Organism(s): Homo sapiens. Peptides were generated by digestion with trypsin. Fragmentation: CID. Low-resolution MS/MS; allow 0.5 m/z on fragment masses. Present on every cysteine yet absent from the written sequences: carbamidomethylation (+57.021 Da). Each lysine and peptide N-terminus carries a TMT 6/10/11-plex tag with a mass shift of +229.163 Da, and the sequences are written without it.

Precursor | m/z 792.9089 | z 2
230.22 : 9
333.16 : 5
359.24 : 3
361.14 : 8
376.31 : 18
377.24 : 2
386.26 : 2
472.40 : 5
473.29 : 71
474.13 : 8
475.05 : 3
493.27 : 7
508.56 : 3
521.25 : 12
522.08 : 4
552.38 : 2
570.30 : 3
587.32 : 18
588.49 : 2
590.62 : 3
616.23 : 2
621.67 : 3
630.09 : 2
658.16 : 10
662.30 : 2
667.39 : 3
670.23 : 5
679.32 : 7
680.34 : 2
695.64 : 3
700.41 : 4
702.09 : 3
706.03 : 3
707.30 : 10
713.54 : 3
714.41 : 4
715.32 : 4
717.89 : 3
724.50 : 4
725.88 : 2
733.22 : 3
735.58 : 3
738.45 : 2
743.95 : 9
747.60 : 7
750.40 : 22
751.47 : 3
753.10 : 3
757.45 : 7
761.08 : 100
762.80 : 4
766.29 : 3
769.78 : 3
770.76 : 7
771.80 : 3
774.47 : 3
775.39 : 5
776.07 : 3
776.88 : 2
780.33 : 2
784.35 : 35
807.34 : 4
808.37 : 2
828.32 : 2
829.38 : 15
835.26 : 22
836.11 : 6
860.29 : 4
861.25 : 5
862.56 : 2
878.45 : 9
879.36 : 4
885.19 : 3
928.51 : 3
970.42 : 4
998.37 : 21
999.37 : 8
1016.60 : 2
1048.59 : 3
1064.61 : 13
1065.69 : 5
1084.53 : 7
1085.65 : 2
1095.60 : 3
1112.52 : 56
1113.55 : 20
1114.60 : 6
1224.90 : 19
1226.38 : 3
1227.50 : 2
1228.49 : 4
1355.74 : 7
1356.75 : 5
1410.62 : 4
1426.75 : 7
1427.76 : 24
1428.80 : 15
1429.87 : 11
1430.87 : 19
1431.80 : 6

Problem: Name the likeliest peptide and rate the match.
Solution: MCWQYNPK
Conf.: confident
Other possibilities: none found

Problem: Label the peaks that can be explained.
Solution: 333.16 (a1); 359.24 (y1-NH3); 361.14 (b1); 376.31 (y1); 377.24 (y1 isotope); 473.29 (y2); 474.13 (y2 isotope); 493.27 (a2); 521.25 (b2); 522.08 (b2 isotope); 570.30 (y3-NH3); 587.32 (y3); 588.49 (y3 isotope); 679.32 (a3); 707.30 (b3); 750.40 (y4); 751.47 (y4 isotope); 784.35 (parent-H2O++); 807.34 (a4); 835.26 (b4); 836.11 (b4 isotope); 878.45 (y5); 879.36 (y5 isotope); 970.42 (a5); 998.37 (b5); 999.37 (b5 isotope); 1064.61 (y6); 1065.69 (y6 isotope); 1112.52 (b6); 1113.55 (b6 isotope)